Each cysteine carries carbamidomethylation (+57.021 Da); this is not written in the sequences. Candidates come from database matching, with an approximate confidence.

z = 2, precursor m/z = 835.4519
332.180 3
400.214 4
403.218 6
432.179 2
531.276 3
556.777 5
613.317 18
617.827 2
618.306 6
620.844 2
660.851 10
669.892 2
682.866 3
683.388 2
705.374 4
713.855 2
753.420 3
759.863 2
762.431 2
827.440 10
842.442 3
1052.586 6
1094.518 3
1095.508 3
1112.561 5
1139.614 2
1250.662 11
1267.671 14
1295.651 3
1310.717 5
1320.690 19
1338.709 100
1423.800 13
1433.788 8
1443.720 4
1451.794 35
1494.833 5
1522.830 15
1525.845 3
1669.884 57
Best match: LLSGNSNRPLSQAIAE (0.99)
Elemental formula: C70H120N22O25 | Theoretical neutral mass: 1668.8795 Da | Precursor error: +5.8 ppm | Share of listed intensity explained: 78% | Cleavages seen: 8 of 15 | From protein: Ribose-phosphate pyrophosphokinase (prs, B8GZV1) | Residues: 3-18 | Taxon: Caulobacter vibrioides | Observed mass: 1668.889 Da | Peptide ends: one end was not made by the enzyme | Residues whose order the peaks leave open: S3-R8, P9-L10
Assignments:
* 332.180 = y3
* 403.218 = y4
* 531.276 = y5
* 618.306 = y6
* 660.851 = b13-H2O^2+
* 713.855 = y14-NH3^2+
* 842.442 = b8
* 1052.586 = b10
* 1139.614 = b11
* 1267.671 = b12
* 1310.717 = a13
* 1320.690 = b13-H2O
* 1338.709 = b13
* 1423.800 = a14
* 1433.788 = b14-H2O
* 1443.720 = y14
* 1451.794 = b14
* 1494.833 = a15
* 1522.830 = b15
* 1669.884 = p

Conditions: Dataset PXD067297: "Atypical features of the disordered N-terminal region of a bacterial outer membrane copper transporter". The sample was obtained from Caulobacter vibrioides NA1000. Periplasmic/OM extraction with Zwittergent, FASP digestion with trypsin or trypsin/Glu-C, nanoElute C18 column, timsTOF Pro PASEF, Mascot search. Experimental condition: strain: NA1000; medium: PYE. Digestion of the proteins employed trypsin. Tandem mass spectra were obtained on timsTOF Pro.